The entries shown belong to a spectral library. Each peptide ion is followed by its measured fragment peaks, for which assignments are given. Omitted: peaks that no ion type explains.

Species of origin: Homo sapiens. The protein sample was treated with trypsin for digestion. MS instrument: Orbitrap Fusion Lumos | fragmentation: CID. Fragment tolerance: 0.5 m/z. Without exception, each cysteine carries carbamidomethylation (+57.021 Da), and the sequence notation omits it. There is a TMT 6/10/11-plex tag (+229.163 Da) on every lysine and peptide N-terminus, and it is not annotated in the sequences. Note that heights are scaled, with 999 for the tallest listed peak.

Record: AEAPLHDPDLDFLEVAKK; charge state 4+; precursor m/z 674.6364
-----
376.20(52) y1
424.77(103) b6(2+)
430.30(29) b2
482.17(398) b7(2+)
588.43(150) b9(2+)
662.77(116) y13(3+)
702.29(80) b11(2+)
711.58(225) b5
712.47(60) b5 iso1
733.47(29) y2
756.46(118) y16(3+)
760.99(173) y9(2+)
867.26(999) y11(2+)
924.61(186) y12(2+)
-----
Match confidence: 99%

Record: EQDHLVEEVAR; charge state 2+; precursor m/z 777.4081
-----
359.26(104) b1
456.26(86) y4-H2O
487.31(110) b2
602.33(735) b3
605.29(109) b8(2+)
702.34(68) y6
768.50(582) precursor-H2O(2+)
798.56(76) y7-NH3
852.52(125) b5
935.47(106) y8-NH3
951.37(80) b6
952.59(999) y8
1067.72(111) y9
1080.51(136) b7
1209.54(125) b8
-----
Match confidence: 99%

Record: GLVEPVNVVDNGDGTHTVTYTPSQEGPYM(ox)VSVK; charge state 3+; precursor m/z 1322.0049
-----
499.35(348) b3
628.49(864) b4
917.35(324) b16(2+)
967.47(292) b17(2+)
1037.63(493) b8
1067.63(238) b19(2+)
1125.53(459) y8
1126.59(359) y8 iso1
1140.25(999) b20-H2O(2+)
1149.10(280) b20(2+)
1251.76(869) b10
1252.69(689) b10 iso1
1291.36(282) y22-H2O(2+)
1357.56(732) y23(2+)
1537.87(442) b13
1566.83(985) y12
1567.77(866) y12 iso1
1668.82(499) y29(2+)
1702.26(323) b30(2+)
-----
Match confidence: 99%

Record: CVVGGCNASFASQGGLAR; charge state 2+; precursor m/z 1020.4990
-----
362.22(205) a1
390.26(341) b1
461.20(157) a2
489.27(480) b2
588.39(622) b3
645.39(139) b4
702.34(109) b5
759.54(260) y8
906.56(242) y9
976.45(431) b7
977.50(308) b7 iso1
993.63(748) y10
1011.85(349) precursor-H2O(2+)
1047.50(191) b8
1064.60(231) y11
1134.58(358) b9
1178.51(367) y12
1281.66(130) b10
1338.66(138) y13
1352.71(115) b11
1395.70(322) y14
1396.52(115) y14 iso1
1452.65(999) y15
1453.62(221) y15 iso1
1551.81(738) y16
1650.93(217) y17
1681.67(120) b15
-----
Match confidence: 99%